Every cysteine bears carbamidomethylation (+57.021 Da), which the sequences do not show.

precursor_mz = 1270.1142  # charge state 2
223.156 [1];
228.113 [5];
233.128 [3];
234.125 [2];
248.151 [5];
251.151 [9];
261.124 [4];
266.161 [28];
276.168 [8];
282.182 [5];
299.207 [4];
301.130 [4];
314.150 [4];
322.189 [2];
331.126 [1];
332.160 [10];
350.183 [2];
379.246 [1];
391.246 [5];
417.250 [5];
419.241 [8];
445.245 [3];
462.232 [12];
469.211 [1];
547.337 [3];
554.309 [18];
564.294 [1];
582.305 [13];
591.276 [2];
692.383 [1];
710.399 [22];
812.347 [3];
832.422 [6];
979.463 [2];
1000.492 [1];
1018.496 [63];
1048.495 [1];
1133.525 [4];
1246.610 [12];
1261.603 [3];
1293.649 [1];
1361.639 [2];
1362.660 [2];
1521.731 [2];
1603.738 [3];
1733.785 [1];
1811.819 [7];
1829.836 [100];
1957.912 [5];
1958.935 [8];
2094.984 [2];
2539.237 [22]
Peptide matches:
- YPALHKPENQDIDWGALEGETR	confident
Mods: none | Chemical formula: C112H167N31O37 | Precursor error: -0.0 ppm | Matched intensity: 90% | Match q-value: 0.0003 | Organism: Homo sapiens | Order not shown by the fragments: Y1-P2, P7-E8, N9-Q10, G15-L17, G19-E20, T21-R22
Ion assignments: 223.156 int. LH-CO, 233.128 a2, 251.151 int. LH, 261.124 b2, 266.161 int. HK, 276.168 y2, 282.182 int. PAL, 314.150 b3-H2O, 322.189 int. ALH, 332.160 b3, 379.246 int. LHK, 417.250 a4, 419.241 int. PALH, 445.245 b4, 462.232 y4, 547.337 int. PALHK, 554.309 a5, 564.294 b5-H2O, 582.305 b5, 591.276 y5, 692.383 b6-H2O, 710.399 b6, 832.422 y8, 979.463 y17++, 1000.492 y9-H2O, 1018.496 y9, 1133.525 y10, 1246.610 y11, 1261.603 precursor-NH3++, 1361.639 y12, 1521.731 b13, 1603.738 y14, 1811.819 y16-H2O, 1829.836 y16, 1957.912 y17, 2094.984 y18, 2539.237 precursor

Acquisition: The origin of the sample is Homo sapiens. Sample conditions: strain: SupT1; material: whole-cell lysate; dataset: whole-cell proteome. Protein digestion was performed with trypsin. The experiment used Q Exactive as its mass spectrometer. The software merged each recognised isotope cluster into one peak at charge 1.